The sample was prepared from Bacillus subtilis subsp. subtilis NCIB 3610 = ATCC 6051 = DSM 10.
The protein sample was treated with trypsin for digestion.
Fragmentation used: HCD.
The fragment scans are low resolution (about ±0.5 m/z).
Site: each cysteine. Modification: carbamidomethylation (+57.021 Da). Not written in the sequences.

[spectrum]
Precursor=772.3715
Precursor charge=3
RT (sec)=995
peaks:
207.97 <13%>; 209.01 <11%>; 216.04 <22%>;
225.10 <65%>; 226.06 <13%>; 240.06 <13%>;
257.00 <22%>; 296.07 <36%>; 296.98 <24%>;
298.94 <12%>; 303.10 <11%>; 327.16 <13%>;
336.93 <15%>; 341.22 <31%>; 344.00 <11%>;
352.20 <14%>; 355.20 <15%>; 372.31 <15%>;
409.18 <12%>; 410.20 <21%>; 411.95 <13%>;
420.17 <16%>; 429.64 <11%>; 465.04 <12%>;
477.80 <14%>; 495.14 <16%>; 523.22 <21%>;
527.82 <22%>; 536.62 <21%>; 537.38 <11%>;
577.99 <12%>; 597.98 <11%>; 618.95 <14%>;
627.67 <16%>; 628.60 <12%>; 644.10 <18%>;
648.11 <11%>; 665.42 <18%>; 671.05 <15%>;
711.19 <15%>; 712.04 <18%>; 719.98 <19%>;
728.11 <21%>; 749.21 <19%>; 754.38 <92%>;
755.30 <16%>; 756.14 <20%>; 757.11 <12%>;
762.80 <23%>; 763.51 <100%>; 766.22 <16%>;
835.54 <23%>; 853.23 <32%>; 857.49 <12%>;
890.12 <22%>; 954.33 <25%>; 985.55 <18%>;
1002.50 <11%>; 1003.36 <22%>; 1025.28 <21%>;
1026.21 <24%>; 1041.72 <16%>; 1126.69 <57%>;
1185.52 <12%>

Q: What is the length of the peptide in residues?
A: It has 22 residues.

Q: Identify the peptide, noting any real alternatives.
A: QSSSQQQTQSVTATSTSSESKK (very high)

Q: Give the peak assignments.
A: 216.04 = b2+; 303.10 = b3+; 477.80 = y9++; 665.42 = y6+; 756.14 = b7-H2O+; 757.11 = b7-H2O+ M+1; 766.22 = y7+; 835.54 = y16++; 853.23 = y8+; 954.33 = y9+; 1003.36 = b9+; 1025.28 = y10+; 1126.69 = y11+

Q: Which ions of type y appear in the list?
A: y6, y7, y8, y9, y10, y11 and y16.

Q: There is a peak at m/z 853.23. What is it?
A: The annotation at m/z 853.23 is y8+, which stands for the last 8 residues (STSSESKK), charge 1+.